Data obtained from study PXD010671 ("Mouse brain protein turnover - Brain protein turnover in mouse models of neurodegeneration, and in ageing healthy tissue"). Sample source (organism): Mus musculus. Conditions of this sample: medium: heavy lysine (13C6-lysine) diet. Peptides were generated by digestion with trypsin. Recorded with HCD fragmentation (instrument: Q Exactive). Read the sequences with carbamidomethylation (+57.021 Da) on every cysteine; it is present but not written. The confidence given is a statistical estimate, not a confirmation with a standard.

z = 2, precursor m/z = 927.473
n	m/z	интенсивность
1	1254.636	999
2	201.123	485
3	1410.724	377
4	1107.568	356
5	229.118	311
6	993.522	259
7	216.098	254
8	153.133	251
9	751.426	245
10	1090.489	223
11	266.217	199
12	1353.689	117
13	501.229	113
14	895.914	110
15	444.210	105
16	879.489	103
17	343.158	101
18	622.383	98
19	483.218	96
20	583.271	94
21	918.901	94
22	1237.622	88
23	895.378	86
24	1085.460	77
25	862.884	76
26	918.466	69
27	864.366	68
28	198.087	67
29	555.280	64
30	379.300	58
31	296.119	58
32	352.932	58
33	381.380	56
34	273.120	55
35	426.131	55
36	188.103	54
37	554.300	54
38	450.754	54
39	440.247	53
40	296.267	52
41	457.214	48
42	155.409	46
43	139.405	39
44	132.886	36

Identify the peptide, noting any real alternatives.
DLNTGVFNNQENEILK(+6.02)
Confidence in the match: 0.99

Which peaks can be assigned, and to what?
1254.636: y10, 201.123: a2, 1410.724: y12, 1107.568: y9, 229.118: b2, 993.522: y8, 216.098: internal NT, 153.133: y1, 751.426: y6, 266.217: y2, 1353.689: y11, 501.229: b5, 444.210: b4, 879.489: y7, 343.158: b3, 622.383: y5, 483.218: b5-H2O, 583.271: b6-NH3, 1237.622: y10-NH3, 918.466: precursor-H2O(2+), 198.087: internal NT-H2O, 379.300: y3, 273.120: internal NTG, 188.103: internal NT-CO

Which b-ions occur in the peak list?
b2, b3, b4 and b5.